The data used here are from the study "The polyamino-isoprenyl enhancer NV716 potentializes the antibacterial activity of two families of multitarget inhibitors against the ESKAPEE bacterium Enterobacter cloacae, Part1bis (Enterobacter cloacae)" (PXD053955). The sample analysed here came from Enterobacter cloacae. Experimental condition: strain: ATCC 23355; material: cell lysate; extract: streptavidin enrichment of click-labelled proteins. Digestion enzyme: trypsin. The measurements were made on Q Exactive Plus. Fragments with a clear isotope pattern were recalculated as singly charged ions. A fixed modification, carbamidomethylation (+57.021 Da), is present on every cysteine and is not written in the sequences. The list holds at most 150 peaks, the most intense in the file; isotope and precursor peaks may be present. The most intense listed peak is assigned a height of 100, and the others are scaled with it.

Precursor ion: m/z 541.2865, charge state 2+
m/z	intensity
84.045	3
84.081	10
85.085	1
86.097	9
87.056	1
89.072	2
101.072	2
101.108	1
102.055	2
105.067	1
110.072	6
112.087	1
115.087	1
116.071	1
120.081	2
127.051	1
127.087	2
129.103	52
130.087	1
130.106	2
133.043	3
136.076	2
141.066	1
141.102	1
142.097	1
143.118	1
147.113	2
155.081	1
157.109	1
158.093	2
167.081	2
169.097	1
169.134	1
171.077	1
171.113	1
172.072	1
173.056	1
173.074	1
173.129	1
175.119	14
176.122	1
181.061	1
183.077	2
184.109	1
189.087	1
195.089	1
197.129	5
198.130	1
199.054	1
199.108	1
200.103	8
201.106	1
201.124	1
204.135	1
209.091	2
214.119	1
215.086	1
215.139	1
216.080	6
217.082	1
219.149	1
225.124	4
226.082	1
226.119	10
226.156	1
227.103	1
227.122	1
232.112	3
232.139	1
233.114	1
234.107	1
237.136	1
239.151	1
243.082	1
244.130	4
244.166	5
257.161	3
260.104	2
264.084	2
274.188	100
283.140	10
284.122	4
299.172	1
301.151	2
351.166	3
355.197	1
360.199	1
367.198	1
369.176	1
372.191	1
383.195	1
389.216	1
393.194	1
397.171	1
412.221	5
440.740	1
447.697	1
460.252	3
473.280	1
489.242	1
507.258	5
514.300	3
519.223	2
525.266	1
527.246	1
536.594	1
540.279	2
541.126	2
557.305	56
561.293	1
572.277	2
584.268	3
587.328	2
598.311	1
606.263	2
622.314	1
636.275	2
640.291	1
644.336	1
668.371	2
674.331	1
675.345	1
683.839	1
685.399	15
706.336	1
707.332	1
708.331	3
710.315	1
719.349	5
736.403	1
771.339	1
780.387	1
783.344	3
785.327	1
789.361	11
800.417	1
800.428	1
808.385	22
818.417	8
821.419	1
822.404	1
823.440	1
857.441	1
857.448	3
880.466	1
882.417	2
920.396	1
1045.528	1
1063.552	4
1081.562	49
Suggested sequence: [-17.0265]-QLGDKPADVR 0.99
Molecular formula: C46H76N14O16; Calculated mass: 1080.5564 Da; Backbone bonds with an ion: 8 of 9; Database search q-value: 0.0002
Annotated peaks:
a1 84.045
immonium K-17 84.081
immonium K-17+i 85.085
immonium L/I 86.097
immonium Q 101.072
immonium K 101.108
immonium R-17 112.087
internal PA-28 141.102
internal LG-28 143.118
y1-18 157.109
y1-17 158.093
internal PA 169.097
internal LG 171.113
internal GD 173.056
y1 175.119
y1+i 176.122
a2 197.129
a2+i 198.130
b2 225.124
internal KP 226.156
internal DK 244.130
y2-17 257.161
y2 274.188
internal GDK 301.151
a4 369.176
y3-17 372.191
internal PADV 383.195
y3 389.216
b4 397.171
internal DKPA 412.221
y4 460.252
b5-18 507.258
b5 525.266
y5 557.305
b6 622.314
y6-17 668.371
b7-18 675.345
y6 685.399
a8 780.387
y7 800.428
b8 808.385
y8 857.448
prec 1081.562